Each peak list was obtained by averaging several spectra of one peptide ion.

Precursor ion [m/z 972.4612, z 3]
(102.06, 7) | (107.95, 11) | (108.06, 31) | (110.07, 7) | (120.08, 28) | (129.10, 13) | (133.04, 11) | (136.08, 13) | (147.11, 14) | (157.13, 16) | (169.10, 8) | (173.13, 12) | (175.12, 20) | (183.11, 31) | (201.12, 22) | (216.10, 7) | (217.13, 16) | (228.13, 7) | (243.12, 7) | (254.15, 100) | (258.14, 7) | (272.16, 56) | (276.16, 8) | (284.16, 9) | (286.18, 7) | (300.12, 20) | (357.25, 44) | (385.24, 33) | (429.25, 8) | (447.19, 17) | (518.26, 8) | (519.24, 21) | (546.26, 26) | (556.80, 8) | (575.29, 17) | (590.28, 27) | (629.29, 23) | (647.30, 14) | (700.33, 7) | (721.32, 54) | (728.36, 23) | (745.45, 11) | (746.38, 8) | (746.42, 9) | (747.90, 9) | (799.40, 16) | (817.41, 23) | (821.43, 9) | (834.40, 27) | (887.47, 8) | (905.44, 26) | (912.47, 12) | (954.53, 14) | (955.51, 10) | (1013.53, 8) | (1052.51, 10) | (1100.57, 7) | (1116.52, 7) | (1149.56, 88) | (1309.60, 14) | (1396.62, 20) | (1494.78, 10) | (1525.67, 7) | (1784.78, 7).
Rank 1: VTAIPSDFVTVASTESC(cm)PFAIMANEEK
ID confidence: 0.99
Chemical formula: C127H199N29O45S2; Share of listed intensity explained: 64%; Backbone bonds with an ion: 13 of 26; Residues the ladder does not order: V1-T2, P5-D7, F8-C17, N24-E25
Fragment annotation: 147.11 (y1), 276.16 (y2), 519.24 (y4), 590.28 (y5), 721.32 (y6), 834.40 (y7), 905.44 (y8), 1052.51 (y9), 1149.56 (y10), 575.29 (y10(2+)), 1116.52 (y20(2+)), 201.12 (b2), 272.16 (b3), 385.24 (b4), 129.10 (y1-H2O), 258.14 (y2-H2O), 183.11 (b2-H2O), 254.15 (b3-H2O), 1013.53 (b10-H2O), 173.13 (a2), 357.25 (a4), 286.18 (internal-TAI), 300.12 (internal-PSD), 429.25 (internal-PFAI), 447.19 (internal-PSDF), 546.26 (internal-PSDFV), 647.30 (internal-PSDFVT), 102.06 (imm. E), 120.08 (imm. F)

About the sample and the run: Derived from Escherichia coli. Method used for fragmentation: HCD.